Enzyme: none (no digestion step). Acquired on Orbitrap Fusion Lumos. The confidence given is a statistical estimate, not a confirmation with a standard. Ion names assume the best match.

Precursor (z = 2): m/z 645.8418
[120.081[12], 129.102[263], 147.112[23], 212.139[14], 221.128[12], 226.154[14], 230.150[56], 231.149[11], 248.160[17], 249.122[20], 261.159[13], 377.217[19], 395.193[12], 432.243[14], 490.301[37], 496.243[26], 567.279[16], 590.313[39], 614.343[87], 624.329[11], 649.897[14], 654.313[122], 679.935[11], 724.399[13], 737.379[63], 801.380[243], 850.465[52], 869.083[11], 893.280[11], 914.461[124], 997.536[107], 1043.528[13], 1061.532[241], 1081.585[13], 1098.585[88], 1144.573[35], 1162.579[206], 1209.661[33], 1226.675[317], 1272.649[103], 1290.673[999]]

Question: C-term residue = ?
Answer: Lysine (K)

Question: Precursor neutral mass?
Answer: Subtract 1.00728 from the m/z and multiply the result by 2: 1289.669 Da.

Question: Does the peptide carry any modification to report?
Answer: Yes. Modification list: oxidation on M9.

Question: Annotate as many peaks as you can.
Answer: {"imm F": 120.081, "y1-H2O": 129.102, "y1": 147.112, "b2-H2O": 212.139, "b2": 230.150, "y2": 248.160, "b3": 377.217, "y3": 395.193, "y4-CH4SO": 432.243, "b4": 490.301, "y4": 496.243, "y5": 567.279, "y6-CH4SO": 590.313, "y6": 654.313, "b6": 724.399, "y7-CH4SO": 737.379, "y7": 801.380, "y8-CH4SO": 850.465, "y8": 914.461, "y9-CH4SO": 997.536, "b9": 1043.528, "y9": 1061.532, "y10-CH4SO": 1098.585, "b10": 1144.573, "y10": 1162.579, "parent": 1290.673}

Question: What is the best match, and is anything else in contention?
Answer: KTFLFSATM[+15.9949]TK
Probability correct: 99%